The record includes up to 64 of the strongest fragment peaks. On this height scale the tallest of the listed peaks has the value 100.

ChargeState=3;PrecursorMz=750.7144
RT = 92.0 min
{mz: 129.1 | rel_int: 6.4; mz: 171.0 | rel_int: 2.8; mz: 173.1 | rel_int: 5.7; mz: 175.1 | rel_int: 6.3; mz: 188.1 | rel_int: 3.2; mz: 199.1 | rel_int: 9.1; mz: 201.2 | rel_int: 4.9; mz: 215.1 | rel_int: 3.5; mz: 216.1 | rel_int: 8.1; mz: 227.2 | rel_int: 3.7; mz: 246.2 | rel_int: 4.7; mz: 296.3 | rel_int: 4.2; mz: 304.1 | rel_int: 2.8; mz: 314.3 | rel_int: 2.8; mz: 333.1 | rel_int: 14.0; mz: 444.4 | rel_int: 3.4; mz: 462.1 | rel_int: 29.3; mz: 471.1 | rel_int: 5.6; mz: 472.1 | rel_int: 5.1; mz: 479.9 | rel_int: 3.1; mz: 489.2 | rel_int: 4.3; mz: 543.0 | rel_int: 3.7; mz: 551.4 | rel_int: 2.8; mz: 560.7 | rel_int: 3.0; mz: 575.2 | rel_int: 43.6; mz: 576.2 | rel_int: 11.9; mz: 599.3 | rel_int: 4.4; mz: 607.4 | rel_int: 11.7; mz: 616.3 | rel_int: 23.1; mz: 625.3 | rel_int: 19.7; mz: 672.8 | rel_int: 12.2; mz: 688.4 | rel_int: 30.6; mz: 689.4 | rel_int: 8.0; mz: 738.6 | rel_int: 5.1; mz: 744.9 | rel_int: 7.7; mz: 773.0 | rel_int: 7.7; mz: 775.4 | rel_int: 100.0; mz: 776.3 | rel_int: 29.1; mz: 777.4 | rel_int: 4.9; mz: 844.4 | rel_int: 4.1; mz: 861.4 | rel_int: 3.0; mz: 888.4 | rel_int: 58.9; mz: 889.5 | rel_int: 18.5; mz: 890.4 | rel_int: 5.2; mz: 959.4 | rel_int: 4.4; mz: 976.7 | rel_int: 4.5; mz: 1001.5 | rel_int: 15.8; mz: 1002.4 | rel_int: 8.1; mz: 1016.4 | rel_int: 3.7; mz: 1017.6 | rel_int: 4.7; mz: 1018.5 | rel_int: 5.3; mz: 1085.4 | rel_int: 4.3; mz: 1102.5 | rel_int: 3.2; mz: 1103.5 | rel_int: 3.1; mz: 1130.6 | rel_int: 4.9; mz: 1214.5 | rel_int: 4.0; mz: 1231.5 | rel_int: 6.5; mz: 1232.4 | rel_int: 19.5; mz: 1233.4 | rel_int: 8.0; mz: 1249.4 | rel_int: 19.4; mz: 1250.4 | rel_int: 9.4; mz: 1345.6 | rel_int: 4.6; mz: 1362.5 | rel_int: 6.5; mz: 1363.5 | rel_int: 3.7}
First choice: QSSGEKLMDGSEILSLLESAR
Match confidence: confident
Next best: n/a
Mods: none; Molecular formula: C93H160N26O36S; Mass error: +0.2 ppm; Backbone bonds with an ion: 13 of 20; From protein: Band 4.1-like protein 3 (Epb41l3, Q9WV92); Organism: Mus musculus; Stretches of unproven order: Q1-S2, S3-E5, K6-M8, D9-S11
Peak annotations: 175.1 -> y1, 199.1 -> b2-17, 216.1 -> b2, 246.2 -> y2, 333.1 -> y3, 462.1 -> y4, 471.1 -> b5-18, 489.2 -> b5, 560.7 -> b11^2+, 575.2 -> y5, 576.2 -> y5 13C, 616.3 -> b12-18^2+, 625.3 -> b12^2+, 672.8 -> b13-18^2+, 688.4 -> y6, 689.4 -> y6 13C, 775.4 -> y7, 776.3 -> y7 13C, 844.4 -> b8-17, 861.4 -> b8, 888.4 -> y8, 889.5 -> y8 13C, 1001.5 -> y9, 1002.4 -> y9 13C, 1016.4 -> b10-17, 1018.5 -> y19^2+, 1102.5 -> b11-18, 1130.6 -> y10, 1231.5 -> b12-18, 1232.4 -> b12-17, 1233.4 -> b12-17 13C, 1249.4 -> b12, 1250.4 -> b12 13C, 1362.5 -> b13, 1363.5 -> b13 13C

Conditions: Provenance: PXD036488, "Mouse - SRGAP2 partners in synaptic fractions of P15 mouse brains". Material from Mus musculus was analysed. Experimental condition: strain: Swiss; material: brain synaptic membrane fraction; time: postnatal day 15; extract: co-immunoprecipitation, on-bead tryptic digest. Enzyme used for proteolysis: trypsin. The spectra come from Orbitrap Fusion, and fragmentation was by HCD. The fragment scans are low resolution (about ±0.5 m/z).